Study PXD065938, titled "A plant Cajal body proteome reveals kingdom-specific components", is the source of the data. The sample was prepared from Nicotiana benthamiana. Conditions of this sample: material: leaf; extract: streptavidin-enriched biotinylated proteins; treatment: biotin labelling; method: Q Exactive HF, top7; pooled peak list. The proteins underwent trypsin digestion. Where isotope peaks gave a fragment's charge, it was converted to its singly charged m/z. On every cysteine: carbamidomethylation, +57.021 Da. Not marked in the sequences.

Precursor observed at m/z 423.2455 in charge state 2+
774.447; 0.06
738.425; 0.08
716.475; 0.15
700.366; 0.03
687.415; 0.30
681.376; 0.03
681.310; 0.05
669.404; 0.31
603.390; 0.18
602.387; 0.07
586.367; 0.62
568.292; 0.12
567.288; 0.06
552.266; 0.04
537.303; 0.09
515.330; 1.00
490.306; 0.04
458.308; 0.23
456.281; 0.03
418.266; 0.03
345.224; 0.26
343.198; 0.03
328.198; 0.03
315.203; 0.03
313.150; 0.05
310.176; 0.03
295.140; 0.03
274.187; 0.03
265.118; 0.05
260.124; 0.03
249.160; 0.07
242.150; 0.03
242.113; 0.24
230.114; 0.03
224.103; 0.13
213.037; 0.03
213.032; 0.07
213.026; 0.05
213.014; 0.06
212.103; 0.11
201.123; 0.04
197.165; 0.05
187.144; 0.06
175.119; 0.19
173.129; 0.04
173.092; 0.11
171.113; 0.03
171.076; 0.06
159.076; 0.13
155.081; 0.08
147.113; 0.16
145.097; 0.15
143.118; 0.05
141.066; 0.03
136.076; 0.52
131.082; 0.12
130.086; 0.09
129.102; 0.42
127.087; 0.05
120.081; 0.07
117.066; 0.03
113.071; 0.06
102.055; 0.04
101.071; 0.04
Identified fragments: 131.082 a(2), 141.066 b(2)-H2O, 143.118 internal-GI-CO, 145.097 internal-TA-CO, 155.081 internal-TA-H2O, 159.076 b(2), 171.113 internal-GI, 173.092 internal-TA, 175.119 y(1), 212.103 internal-TAG-H2O, 230.114 internal-TAG, 242.113 b(3)-H2O, 242.150 internal-AGI, 260.124 b(3), 274.187 y(2), 313.150 b(4)-H2O, 328.198 y(3)-NH3, 343.198 internal-TAGI, 345.224 y(3), 458.308 y(4), 515.330 y(5), 586.367 y(6), 669.404 y(7)-H2O, 687.415 y(7), 774.447 y(8)
Suggested sequence: ASTAGIAVR
Estimated probability: 99%
Mods: none
Chemical formula: C35H64N12O12
Error: -0.3 ppm
Bond coverage: 8 of 8
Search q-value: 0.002
Source protein: Programmed cell death protein 4-like (LOC107778399, A0A1S3YQ08)
Position in protein: 60-68
Measured neutral mass: 844.476 Da
Order not shown by the fragments: none